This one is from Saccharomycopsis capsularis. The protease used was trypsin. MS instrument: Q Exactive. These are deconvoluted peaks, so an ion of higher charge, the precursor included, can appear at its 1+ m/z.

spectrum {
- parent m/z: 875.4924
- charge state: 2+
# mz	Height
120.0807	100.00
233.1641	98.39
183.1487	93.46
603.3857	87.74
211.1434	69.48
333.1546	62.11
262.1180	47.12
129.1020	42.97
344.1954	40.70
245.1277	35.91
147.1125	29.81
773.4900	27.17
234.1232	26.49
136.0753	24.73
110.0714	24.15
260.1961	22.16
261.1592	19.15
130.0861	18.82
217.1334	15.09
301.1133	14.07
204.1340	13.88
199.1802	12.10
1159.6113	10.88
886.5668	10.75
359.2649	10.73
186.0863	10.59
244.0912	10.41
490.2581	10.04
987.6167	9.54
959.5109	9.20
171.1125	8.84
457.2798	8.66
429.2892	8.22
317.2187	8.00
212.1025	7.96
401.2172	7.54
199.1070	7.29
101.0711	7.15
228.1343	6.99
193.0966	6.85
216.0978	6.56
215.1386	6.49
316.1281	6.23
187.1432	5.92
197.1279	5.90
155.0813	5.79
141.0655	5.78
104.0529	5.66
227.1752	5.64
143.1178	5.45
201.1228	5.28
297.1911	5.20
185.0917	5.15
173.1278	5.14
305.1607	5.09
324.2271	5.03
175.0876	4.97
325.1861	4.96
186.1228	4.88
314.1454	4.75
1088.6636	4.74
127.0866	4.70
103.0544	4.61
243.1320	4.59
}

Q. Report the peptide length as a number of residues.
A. A total of 17 residues.

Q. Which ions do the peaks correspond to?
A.
- 147.1125: y1 +K
- 260.1961: y2 +L
- 359.2649: y3 +V
- 603.3857: y5 +PF
- 773.4900: y7 +GI
- 886.5668: y8 +I
- 987.6167: y9 +T
- 1088.6636: y10 +T
- 261.1592: b2 +FI
- 129.1020: y1-H2O
- 130.0861: y1-NH3
- 233.1641: a2
- 186.0863: int. GGA
- 228.1343: int. IGG
- 244.0912: int. GAD
- 301.1133: int. GGAD
- 344.1954: int. PFV
- 457.2798: int. IPFV
- 120.0807: immonium F

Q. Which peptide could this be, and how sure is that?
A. FIGGADTTTIGIPFVLK
Estimated probability: 0.99
Alternatives: none

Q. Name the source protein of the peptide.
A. DNA-directed RNA polymerase (DASC09_022120, A0AAV5QJB3, Saccharomycopsis crataegensis), residues 1133 to 1149.